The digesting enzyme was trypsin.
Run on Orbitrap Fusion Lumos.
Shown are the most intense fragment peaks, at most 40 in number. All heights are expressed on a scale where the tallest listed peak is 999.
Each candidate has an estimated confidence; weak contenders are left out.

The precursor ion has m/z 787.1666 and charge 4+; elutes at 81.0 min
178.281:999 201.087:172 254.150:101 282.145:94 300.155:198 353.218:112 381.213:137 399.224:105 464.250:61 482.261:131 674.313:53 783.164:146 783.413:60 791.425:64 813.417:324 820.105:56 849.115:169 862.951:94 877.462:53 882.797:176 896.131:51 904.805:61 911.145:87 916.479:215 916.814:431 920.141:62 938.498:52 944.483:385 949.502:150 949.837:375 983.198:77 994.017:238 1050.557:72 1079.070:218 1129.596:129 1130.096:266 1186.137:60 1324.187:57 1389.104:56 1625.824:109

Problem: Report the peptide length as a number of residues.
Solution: The peptide has 28 residues.

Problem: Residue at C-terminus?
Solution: K, that is, lysine.

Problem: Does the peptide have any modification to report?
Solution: No modification to report.

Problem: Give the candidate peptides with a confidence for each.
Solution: EAVVTTSSLTGIVYVPEHFIDEIRNEVK (99%)

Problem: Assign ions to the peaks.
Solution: b2 (201.09), b3-H2O (282.15), b3 (300.16), b4-H2O (381.21), b4 (399.22), b5-H2O (482.26), y13²⁺ (813.42), y21³⁺ (820.11), y22³⁺ (849.12), y14²⁺ (862.95), y23³⁺ (882.80), y24³⁺ (916.48), y24³⁺+i (916.81), y15²⁺ (944.48), y25³⁺ (949.50), y25³⁺+i (949.84), y16²⁺ (994.02), y17²⁺ (1050.56), y18²⁺ (1079.07), y19²⁺ (1129.60), y19²⁺+i (1130.10), y20²⁺ (1186.14), y13 (1625.82)

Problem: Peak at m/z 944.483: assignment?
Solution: The annotation at m/z 944.483 is y15²⁺, which stands for the last 15 residues (YVPEHFIDEIRNEVK), charge 2+.